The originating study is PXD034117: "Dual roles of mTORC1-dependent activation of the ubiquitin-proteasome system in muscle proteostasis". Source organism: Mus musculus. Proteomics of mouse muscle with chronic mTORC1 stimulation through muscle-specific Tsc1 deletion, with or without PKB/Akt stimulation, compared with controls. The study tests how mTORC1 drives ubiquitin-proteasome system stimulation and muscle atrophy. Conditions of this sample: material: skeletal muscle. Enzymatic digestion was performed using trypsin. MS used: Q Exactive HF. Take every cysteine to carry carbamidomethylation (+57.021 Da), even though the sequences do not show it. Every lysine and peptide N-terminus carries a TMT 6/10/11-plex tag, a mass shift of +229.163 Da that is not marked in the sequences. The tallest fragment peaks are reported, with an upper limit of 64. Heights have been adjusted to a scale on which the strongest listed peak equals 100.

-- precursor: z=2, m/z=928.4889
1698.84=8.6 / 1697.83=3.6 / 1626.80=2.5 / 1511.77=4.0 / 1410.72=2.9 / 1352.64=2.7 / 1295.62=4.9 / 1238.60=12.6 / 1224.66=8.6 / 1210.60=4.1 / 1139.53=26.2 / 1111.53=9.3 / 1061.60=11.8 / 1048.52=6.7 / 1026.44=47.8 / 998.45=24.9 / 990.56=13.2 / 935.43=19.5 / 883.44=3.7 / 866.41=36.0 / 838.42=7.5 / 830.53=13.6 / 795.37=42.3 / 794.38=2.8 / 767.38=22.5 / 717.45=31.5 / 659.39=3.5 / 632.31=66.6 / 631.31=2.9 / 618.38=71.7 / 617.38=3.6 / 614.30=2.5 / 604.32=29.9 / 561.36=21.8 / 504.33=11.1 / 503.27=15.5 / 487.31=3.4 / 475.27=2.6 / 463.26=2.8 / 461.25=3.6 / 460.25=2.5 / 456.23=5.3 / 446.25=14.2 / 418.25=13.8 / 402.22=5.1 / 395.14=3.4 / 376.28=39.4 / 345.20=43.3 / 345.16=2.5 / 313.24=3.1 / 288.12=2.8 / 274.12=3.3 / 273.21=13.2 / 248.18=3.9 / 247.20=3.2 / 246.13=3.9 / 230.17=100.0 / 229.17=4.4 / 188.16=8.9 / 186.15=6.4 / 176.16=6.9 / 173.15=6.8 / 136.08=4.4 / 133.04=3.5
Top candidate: DTGEYACLVGGQK (confidence 0.99)
Theoretical neutral mass: 1854.9551 Da; Precursor error: +4.4 ppm; Bonds covered: 12 of 12; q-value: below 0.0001; Protein match: Obscurin (Obscn, A2AAJ9); Taxon: Mus musculus; Neutral mass: 1854.963 Da; Order not fixed by the main ion series: none
Peak labels:
1698.84=8.6 (?) / 1697.83=3.6 (?) / 1626.80=2.5 (?) / 1511.77=4.0 (y12) / 1410.72=2.9 (y11) / 1352.64=2.7 (b11) / 1295.62=4.9 (b10) / 1238.60=12.6 (b9) / 1224.66=8.6 (y9) / 1210.60=4.1 (a9) / 1139.53=26.2 (b8) / 1111.53=9.3 (a8) / 1061.60=11.8 (y8) / 1048.52=6.7 (?) / 1026.44=47.8 (b7) / 998.45=24.9 (a7) / 990.56=13.2 (y7) / 935.43=19.5 (?) / 883.44=3.7 (?) / 866.41=36.0 (b6) / 838.42=7.5 (a6) / 830.53=13.6 (y6) / 795.37=42.3 (b5) / 794.38=2.8 (?) / 767.38=22.5 (a5) / 717.45=31.5 (y5) / 659.39=3.5 (?) / 632.31=66.6 (b4) / 631.31=2.9 (?) / 618.38=71.7 (y4) / 617.38=3.6 (?) / 614.30=2.5 (b4-18) / 604.32=29.9 (a4) / 561.36=21.8 (y3) / 504.33=11.1 (y2) / 503.27=15.5 (b3) / 487.31=3.4 (y2-17) / 475.27=2.6 (a3) / 463.26=2.8 (?) / 461.25=3.6 (?) / 460.25=2.5 (?) / 456.23=5.3 (?) / 446.25=14.2 (b2) / 418.25=13.8 (a2) / 402.22=5.1 (?) / 395.14=3.4 (int(YAC)) / 376.28=39.4 (y1) / 345.20=43.3 (b1) / 345.16=2.5 (int(ACL)) / 313.24=3.1 (?) / 288.12=2.8 (int(TGE)) / 274.12=3.3 (int(CL)) / 273.21=13.2 (?) / 248.18=3.9 (?) / 247.20=3.2 (?) / 246.13=3.9 (int(CL-28)) / 230.17=100.0 (whole tag) / 229.17=4.4 (?) / 188.16=8.9 (?) / 186.15=6.4 (?) / 176.16=6.9 (?) / 173.15=6.8 (?) / 136.08=4.4 (imm(Y)) / 133.04=3.5 (imm(C(cam)))